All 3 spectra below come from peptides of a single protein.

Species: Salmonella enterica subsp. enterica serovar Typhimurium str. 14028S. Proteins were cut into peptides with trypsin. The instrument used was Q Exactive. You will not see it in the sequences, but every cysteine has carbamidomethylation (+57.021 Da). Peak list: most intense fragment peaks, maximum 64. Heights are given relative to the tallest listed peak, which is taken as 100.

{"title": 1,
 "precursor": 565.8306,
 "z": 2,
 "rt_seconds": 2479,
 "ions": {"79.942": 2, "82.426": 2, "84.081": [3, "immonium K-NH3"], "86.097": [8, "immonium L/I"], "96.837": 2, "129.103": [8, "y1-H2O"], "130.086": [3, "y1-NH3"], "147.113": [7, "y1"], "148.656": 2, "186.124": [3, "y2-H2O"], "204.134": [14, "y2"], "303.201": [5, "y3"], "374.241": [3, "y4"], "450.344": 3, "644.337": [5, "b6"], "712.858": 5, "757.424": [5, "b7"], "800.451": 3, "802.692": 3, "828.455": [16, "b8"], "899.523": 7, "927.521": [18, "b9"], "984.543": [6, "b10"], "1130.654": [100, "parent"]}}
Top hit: STRGEIIAVGK
Est. probability: 0.99

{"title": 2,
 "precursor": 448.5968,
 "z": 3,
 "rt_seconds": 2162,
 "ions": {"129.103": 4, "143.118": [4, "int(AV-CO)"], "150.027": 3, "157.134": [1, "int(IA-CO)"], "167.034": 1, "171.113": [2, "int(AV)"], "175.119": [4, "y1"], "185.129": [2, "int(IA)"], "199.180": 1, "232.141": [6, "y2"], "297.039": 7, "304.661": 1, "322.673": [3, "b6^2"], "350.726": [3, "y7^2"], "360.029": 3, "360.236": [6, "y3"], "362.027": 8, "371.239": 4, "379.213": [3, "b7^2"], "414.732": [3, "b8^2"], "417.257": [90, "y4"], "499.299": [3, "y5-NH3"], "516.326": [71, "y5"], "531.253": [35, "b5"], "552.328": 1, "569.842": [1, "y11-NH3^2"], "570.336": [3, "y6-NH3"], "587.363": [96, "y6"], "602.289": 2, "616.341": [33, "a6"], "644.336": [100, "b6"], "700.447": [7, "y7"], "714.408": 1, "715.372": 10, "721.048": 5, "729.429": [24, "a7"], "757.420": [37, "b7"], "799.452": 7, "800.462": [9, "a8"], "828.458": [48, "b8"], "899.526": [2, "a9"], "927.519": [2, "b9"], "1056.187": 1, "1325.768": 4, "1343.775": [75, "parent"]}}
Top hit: STRGEIIAVGKGR
Est. probability: 0.99

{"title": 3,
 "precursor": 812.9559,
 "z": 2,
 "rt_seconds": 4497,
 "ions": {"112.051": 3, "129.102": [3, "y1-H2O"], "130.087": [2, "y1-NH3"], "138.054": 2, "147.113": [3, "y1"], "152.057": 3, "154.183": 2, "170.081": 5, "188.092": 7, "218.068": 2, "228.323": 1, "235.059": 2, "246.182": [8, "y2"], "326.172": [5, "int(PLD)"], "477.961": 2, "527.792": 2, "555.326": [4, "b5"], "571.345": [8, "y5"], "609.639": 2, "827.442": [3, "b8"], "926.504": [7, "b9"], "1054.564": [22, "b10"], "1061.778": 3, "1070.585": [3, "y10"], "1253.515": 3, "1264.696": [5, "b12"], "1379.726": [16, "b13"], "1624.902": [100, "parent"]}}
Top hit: GRILDNGTVQPLDVK
Est. probability: 0.99

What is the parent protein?
Co-chaperonin GroES (groES, P0A1D5, Salmonella typhimurium).

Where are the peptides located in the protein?
STRGEIIAVGK (35-45), STRGEIIAVGKGR (35-47), GRILDNGTVQPLDVK (46-60).

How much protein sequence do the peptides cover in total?
That is 26 of 97 residues, so 27%.